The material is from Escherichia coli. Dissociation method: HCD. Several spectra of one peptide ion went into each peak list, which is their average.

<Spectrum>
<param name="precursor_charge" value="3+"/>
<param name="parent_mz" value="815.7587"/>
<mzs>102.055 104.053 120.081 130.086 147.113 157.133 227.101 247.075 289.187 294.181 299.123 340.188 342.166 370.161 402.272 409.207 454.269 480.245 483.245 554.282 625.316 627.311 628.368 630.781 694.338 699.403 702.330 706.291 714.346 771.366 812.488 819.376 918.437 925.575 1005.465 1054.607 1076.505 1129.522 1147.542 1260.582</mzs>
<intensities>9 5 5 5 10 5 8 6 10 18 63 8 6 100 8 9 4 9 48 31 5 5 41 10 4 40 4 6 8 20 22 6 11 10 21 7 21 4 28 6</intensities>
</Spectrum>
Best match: MDMGSALLSAETALELLAPEIAAK
Assignment confidence: 0.90
Lower-ranked matches: none
Calculated monoisotopic mass: 2444.2542 Da | Backbone bonds with an ion: 11 of 23 | Taxon: Escherichia coli | Order taken from the database: M1-D2, M3-L7, S9-L14, P19-E20
Ions assigned: 147.113 = y1; 289.187 = y3; 402.272 = y4; 628.368 = y6; 699.403 = y7; 812.488 = y8; 925.575 = y9; 1054.607 = y10; 247.075 = b2; 706.291 = b7; 819.376 = b8; 130.086 = y1-NH3; 340.188 = int PEI; 102.055 = Imm-E; 104.053 = Imm-M